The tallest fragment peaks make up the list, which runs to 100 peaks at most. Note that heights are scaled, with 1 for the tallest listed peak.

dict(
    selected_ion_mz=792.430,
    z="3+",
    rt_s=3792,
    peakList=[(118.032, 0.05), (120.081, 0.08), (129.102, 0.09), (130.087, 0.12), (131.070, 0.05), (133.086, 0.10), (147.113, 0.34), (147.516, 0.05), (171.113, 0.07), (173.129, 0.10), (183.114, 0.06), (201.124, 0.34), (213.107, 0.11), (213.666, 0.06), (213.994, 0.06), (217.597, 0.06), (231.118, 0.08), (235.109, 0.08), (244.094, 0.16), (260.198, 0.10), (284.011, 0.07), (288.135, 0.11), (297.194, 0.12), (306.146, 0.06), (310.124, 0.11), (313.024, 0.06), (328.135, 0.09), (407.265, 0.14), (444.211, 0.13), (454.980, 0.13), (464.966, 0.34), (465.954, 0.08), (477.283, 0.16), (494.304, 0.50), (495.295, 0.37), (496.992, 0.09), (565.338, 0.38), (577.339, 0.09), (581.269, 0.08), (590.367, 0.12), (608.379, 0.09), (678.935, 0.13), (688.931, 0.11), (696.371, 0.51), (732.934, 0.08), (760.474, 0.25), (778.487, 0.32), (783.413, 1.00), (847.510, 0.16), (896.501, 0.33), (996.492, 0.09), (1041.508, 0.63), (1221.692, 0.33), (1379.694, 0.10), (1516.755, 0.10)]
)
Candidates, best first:
1) [+42.0106]-PGIGLLGISLGADIC[+57.0215]LSMASFLK - good
Chemical formula: C107H179N25O31S2
Theoretical neutral mass: 2374.2640 Da
Explained intensity: 42%
Bonds covered: 8 of 22
Identified fragments: [(120.08, "imm. F"), (129.10, "y1-H2O"), (130.09, "y1-NH3"), (147.11, "y1"), (244.09, "internal-GAD"), (260.20, "y2"), (288.14, "internal-ASF-H2O"), (306.15, "internal-ASF"), (407.27, "y3"), (477.28, "y4-NH3"), (494.30, "y4"), (565.34, "y5"), (696.37, "y6"), (783.41, "y7"), (896.50, "y8")]

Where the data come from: The sample analysed here came from Homo sapiens. MS2 fragmentation method: HCD.